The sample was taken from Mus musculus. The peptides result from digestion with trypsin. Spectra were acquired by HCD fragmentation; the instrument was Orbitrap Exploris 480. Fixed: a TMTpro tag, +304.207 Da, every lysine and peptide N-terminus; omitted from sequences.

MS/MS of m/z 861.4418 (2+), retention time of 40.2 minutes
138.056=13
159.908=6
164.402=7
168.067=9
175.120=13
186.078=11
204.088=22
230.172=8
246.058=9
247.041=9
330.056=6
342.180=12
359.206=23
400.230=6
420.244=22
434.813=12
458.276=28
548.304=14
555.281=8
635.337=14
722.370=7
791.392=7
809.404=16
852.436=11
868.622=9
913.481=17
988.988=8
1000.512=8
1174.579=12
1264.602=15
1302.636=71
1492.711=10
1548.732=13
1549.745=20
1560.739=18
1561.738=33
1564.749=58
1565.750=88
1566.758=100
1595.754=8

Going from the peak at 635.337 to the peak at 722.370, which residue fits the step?
Spacing 87.033 -> serine (S), residue mass 87.032.

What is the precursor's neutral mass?
1720.869 Da, from (m/z − 1.00728) × 2.

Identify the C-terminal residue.
R, arginine.

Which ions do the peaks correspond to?
y(1) at 175.120, y(3) at 359.206, y(4) at 458.276, y(9) at 913.481, y(10) at 1000.512, y(12) at 1174.579, y(14) at 1302.636, b(1) at 420.244, b(3) at 548.304, b(4) at 635.337, b(5) at 722.370, b(6) at 809.404, b(11) at 1264.602, y(3)-NH3 at 342.180, b(6)-H2O at 791.392, p-H2O^2+ at 852.436, internal-PAASEV at 555.281

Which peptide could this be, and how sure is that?
DGASSSPAASEVPSR - almost certain, 99%

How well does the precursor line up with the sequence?
The error is +8.0 ppm relative to the theoretical m/z of 861.4349.

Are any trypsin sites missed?
Missed sites: 0.